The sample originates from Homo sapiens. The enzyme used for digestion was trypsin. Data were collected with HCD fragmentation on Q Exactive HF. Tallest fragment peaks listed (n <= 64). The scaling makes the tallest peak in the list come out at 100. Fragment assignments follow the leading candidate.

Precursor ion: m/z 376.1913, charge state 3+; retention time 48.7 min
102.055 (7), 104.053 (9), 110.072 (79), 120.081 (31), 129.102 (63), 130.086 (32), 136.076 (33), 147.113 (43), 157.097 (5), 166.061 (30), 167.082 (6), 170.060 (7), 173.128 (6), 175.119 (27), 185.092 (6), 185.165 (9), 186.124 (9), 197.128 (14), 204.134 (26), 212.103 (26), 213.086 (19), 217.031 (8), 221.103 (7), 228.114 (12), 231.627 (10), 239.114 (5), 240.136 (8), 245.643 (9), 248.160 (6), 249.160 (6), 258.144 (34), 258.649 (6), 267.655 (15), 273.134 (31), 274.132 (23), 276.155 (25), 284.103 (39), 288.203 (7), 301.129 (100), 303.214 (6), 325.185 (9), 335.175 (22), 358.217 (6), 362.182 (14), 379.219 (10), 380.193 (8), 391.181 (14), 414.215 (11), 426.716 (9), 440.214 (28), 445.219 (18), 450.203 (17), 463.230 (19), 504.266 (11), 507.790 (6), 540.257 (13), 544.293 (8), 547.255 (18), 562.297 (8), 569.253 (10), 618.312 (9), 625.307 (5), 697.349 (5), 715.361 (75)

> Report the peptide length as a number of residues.
Length: 10 residues.

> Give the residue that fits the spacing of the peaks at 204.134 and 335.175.
A gap of 131.041 fits methionine (M), residue mass 131.040.

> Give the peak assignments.
y1 +K 147.113 | y2 +G 204.134 | y3 +M 335.175 | y4 +D 450.203 | y5 +P 547.255 | y5^2 274.132 | b3 +EIH 380.193 | y1-H2O 129.102 | y1-NH3 130.086 | y2-H2O 186.124 | b3-H2O 362.182 | b4-H2O 463.230 | b5-H2O 562.297 | a1 102.055 | imm. M 104.053 | imm. H 110.072

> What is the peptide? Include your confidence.
EIHTVPDMGK, 99%

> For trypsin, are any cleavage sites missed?
Missed sites: 0.

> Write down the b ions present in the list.
b3.